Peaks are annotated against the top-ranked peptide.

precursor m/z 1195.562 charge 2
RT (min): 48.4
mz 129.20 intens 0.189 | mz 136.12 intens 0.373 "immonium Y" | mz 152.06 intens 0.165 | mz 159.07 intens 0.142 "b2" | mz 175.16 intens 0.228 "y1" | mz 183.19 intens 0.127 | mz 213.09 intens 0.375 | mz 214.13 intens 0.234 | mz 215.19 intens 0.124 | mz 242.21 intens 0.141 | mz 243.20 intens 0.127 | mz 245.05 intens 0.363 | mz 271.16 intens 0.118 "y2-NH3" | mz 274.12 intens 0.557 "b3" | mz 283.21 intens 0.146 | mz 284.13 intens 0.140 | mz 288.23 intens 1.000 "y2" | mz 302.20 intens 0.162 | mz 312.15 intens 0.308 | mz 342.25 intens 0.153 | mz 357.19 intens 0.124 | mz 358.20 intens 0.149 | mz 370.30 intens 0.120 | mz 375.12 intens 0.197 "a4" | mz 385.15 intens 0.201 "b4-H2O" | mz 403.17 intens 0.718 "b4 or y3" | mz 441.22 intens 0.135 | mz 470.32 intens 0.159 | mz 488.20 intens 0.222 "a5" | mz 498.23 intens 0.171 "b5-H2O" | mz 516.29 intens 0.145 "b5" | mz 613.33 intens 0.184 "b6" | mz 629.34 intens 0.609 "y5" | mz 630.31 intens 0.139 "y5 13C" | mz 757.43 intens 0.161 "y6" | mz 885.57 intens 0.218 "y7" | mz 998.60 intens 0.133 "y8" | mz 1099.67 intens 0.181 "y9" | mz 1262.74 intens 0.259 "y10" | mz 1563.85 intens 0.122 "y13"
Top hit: TGDEIPDVGEDYTLQQPEDIR, probability 0.90
Theoretical neutral mass: 2389.0921 Da | Cleavages seen: 13 of 20 | Protein match: Uncharacterized protein YdhS (ydhS, P77148) | Observed mass: 2389.109 Da

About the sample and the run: Source species: Escherichia coli. For digestion, trypsin was used. How were the spectra acquired? On Orbitrap Fusion Lumos, using HCD. The fragment scans are low resolution (about ±0.5 m/z).